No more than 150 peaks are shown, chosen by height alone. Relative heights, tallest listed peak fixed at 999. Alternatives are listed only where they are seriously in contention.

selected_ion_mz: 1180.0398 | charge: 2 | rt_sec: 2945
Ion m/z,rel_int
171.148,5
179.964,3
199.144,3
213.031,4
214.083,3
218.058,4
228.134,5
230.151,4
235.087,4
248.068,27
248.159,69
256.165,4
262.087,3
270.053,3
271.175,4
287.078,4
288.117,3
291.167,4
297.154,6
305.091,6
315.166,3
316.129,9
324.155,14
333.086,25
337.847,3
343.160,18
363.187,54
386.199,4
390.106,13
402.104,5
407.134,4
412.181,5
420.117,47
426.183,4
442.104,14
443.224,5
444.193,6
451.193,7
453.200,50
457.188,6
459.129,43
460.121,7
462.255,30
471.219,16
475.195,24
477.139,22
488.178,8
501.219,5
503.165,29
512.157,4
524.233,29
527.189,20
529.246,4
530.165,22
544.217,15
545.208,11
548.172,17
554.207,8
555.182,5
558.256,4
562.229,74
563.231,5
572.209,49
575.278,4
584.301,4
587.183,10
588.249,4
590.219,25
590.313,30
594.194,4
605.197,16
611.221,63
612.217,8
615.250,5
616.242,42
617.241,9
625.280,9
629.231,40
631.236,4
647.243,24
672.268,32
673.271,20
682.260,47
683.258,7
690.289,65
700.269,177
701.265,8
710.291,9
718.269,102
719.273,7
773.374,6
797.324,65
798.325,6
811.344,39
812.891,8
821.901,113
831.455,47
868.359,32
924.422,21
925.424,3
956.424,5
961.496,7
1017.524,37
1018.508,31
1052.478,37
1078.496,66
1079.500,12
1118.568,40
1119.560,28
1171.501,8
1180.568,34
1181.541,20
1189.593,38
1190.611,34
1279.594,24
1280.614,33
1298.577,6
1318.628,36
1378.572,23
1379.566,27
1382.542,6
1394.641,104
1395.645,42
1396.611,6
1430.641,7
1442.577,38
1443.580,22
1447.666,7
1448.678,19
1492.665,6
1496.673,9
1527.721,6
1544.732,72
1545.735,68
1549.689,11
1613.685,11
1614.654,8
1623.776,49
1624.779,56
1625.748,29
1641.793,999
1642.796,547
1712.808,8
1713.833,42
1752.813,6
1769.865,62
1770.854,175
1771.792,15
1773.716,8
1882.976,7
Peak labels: 218.058 internal C[Carbamidomethyl]G, 228.134 internal QV, 230.151 y2-H2O, 248.068 b2, 248.159 y2, 287.078 b3-H2O, 288.117 internal TGE, 305.091 b3, 324.155 internal PPE, 333.086 internal C[Carbamidomethyl]GD, 343.160 internal QVD, 363.187 y3, 390.106 internal C[Carbamidomethyl]GDG, 402.104 b4-H2O, 420.117 b4, 453.200 internal PPEE, 459.129 b5-H2O, 462.255 y4, 471.219 internal QQVD, 477.139 b5, 524.233 internal PPEEA, 562.229 a6, 563.231 a6 isotope, 572.209 b6-H2O, 590.219 b6, 590.313 y5, 625.280 internal PPEEAT, 629.231 b7-H2O, 647.243 b7, 700.269 b8-H2O, 797.324 b9-H2O, 798.325 b9-H2O isotope, 812.891 y15-NH3 2+, 831.455 y7, 1017.524 y9, 1118.568 y10, 1189.593 y11, 1318.628 y12, 1430.641 y13-NH3, 1527.721 y14-NH3, 1544.732 y14, 1545.735 y14 isotope, 1623.776 y15-H2O, 1624.779 y15-NH3, 1641.793 y15, 1642.796 y15 isotope, 1712.808 y16, 1752.813 y17-NH3, 1769.865 y17
Candidate: SC[Carbamidomethyl]GDGIGAPPEEATGELQQVDTK
Posterior probability: 0.99
Competing matches: none
Molecular formula: C96H155N27O40S; Monoisotopic mass: 2358.0645 Da; Error: +0.2 ppm; Bonds covered: 17 of 22; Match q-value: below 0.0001; Protein's organism: Sordaria macrospora; Measured neutral mass: 2358.065 Da; Order not fixed by the main ion series: S1-C2, P10-E11, G15-E16, L17-Q18, T22-K23

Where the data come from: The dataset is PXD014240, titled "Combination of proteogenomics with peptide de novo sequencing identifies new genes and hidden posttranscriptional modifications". In terms of species, the sample is from Sordaria macrospora. Digestion enzyme: trypsin.